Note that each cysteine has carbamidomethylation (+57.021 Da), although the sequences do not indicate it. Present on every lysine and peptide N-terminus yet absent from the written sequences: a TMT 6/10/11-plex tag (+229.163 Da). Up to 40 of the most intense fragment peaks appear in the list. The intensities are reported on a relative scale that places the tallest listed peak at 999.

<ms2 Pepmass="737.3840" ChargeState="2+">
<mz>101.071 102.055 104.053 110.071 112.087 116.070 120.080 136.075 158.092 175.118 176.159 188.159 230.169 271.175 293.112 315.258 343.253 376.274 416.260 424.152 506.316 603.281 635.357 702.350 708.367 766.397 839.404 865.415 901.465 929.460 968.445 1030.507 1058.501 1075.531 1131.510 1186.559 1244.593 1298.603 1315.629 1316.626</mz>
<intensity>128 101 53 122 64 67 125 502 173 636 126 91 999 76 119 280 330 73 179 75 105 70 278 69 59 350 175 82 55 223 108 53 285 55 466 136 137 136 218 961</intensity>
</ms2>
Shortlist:
- IYEMYEQIR - very strong, 99%
Mods: only the fixed ones; Chemical formula: C64[13C]4H105N14[15N]O19S; Calculated monoisotopic mass: 1472.7536 Da; Precursor mass error: -0.1 ppm; Intensity explained: 72%; Bond coverage: 8 of 8; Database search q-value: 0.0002; Organism: Nematostella vectensis; Measured neutral mass: 1472.753 Da
What each peak is:
101.071  immonium Q
102.055  immonium E
104.053  immonium M
112.087  immonium R-NH3
136.075  immonium Y
158.092  y1-NH3
175.118  y1
230.169  whole tag
271.175  y2-NH3
293.112  internal-YE
315.258  a1
343.253  b1
416.260  y3
424.152  internal-YEM
506.316  b2
635.357  b3
708.367  y5
766.397  b4
839.404  y6
901.465  a5
929.460  b5
968.445  y7
1030.507  a6
1058.501  b6
1131.510  y8
1186.559  b7

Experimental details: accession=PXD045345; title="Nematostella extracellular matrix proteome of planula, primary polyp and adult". Sample source (organism): Nematostella vectensis. Sample details: material: decellularized mesoglea (extracellular matrix). The protein sample was treated with trypsin for digestion. The measurements were made on Q Exactive.